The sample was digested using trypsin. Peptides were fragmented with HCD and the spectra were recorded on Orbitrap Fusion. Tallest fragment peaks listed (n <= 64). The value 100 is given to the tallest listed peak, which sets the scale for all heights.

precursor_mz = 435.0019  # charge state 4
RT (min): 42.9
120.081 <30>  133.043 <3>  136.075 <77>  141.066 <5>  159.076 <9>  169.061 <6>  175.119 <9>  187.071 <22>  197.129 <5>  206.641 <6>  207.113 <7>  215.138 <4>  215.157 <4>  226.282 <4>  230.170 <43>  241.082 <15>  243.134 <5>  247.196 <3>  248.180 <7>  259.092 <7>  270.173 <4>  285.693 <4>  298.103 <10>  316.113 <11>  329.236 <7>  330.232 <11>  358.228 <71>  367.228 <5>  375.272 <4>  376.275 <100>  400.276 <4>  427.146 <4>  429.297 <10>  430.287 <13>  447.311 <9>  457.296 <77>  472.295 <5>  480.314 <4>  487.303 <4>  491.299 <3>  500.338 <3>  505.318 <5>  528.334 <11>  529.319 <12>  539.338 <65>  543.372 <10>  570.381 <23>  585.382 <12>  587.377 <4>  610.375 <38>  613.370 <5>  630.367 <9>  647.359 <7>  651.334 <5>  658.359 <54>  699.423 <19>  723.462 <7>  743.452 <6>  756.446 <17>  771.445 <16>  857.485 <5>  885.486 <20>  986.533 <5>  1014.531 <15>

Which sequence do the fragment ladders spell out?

The precursor appears at m/z 435.0019 with charge 4+; its neutral mass is 1735.978 Da.

We read the y series from the C-terminus, starting from water plus a proton (19.018):
y1 376.275: +357.257 = K(+229.16)
y2 539.338: +163.063 = Y
y3 610.375: +71.037 = A
y4 723.462: +113.087 = L/I
Mass difference, last y ion to MH+: 1013.52 = an unassigned stretch

The b ladder begins at 1.007 (a proton) and is read from the N-terminus:
b1 358.228: +357.221 = Q with the terminal +229.16
b2 457.296: +99.068 = V
b3 570.381: +113.085 = L/I
b4 699.423: +129.042 = E
b5 756.446: +57.023 = G
b6 885.486: +129.040 = E
b7 1014.531: +129.045 = E

It matches [+229.1629]-QVLEGEEIAYK[+229.1629], which is 1735.976 Da by calculation. Telling L from I takes more than these masses.

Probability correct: 0.99
What each peak is:
- Y immonium, 136.075
- int(EG-CO), 159.076
- int(EG-H2O), 169.061
- int(EG), 187.071
- int(LE-CO), 215.138
- cleaved tag, 230.170
- int(EE-H2O), 241.082
- int(LE), 243.134
- int(EE), 259.092
- y2++, 270.173
- int(EGE-H2O), 298.103
- int(EGE), 316.113
- a1, 330.232
- b1, 358.228
- y1, 376.275
- a2, 429.297
- b2, 457.296
- y2, 539.338
- b3, 570.381
- y3, 610.375
- b4, 699.423
- y4, 723.462
- b5, 756.446
- b6, 885.486
- a7, 986.533
- b7, 1014.531